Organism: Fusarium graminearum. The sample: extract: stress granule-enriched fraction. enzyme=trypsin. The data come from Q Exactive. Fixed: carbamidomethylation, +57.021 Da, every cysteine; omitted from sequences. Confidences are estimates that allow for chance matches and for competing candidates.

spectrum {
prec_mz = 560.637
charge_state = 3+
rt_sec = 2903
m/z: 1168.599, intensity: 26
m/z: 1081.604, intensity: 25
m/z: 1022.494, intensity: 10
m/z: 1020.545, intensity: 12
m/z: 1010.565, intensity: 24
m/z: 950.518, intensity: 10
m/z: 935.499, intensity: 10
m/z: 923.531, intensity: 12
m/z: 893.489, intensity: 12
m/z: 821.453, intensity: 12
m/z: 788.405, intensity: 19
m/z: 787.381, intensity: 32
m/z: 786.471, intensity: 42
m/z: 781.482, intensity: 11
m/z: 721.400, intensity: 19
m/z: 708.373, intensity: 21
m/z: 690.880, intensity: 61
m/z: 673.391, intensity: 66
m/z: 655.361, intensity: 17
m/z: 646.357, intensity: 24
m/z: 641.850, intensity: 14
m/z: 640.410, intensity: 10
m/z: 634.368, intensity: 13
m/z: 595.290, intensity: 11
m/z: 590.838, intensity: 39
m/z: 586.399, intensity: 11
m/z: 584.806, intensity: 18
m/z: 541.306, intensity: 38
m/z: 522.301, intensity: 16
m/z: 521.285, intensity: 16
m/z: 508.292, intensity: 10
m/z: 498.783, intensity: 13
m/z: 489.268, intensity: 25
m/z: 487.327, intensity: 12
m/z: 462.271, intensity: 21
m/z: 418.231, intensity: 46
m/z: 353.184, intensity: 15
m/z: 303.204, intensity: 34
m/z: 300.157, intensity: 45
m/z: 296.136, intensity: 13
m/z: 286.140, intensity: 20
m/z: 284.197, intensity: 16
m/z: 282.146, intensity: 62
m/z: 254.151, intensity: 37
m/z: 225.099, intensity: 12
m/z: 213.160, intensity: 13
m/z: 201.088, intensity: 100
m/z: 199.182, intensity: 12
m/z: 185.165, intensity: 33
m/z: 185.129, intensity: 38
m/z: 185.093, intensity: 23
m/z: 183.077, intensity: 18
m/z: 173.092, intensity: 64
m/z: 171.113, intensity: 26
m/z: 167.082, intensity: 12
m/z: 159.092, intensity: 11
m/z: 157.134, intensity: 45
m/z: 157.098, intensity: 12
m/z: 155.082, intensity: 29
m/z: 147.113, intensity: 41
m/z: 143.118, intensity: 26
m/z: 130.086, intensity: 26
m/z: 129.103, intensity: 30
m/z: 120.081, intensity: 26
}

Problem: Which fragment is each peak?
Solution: [(147.113, "y1"), (303.204, "y3"), (418.231, "y4"), (489.268, "y5"), (673.391, "y7"), (786.471, "y8"), (923.531, "y9"), (462.271, "y9++"), (1010.565, "y10"), (1081.604, "y11"), (541.306, "y11++"), (590.838, "y12++"), (655.361, "y13++"), (690.880, "y14++"), (201.088, "b2"), (300.157, "b3"), (129.103, "y1-H2O"), (130.086, "y1-NH3"), (646.357, "y13-H2O++"), (183.077, "b2-H2O"), (282.146, "b3-H2O"), (353.184, "b4-H2O"), (173.092, "a2"), (143.118, "internal AV-CO"), (157.098, "internal GV"), (157.134, "internal LA-CO"), (171.113, "internal AV"), (185.129, "internal LA"), (225.099, "internal SH"), (296.136, "internal ASH")]

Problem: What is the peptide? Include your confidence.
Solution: EAVAEVASHLLAADGVK
How sure: very strong
Other candidates: none found

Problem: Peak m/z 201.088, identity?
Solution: The m/z 201.088 peak is b2, meaning the first 2 residues (EA), charge 1+.

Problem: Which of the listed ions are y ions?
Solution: y1, y3, y4, y5, y7, y8, y9, y10, y11, y12, y13 and y14.

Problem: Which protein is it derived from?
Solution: NAD(P)-binding domain-containing protein (FUG_LOCUS257620, A0A2H3FI94, Gibberella zeae), residues 213 to 229.

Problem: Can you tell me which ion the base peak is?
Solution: The ion at m/z 201.088 is b2, corresponding to the first 2 residues (EA), charge 1+.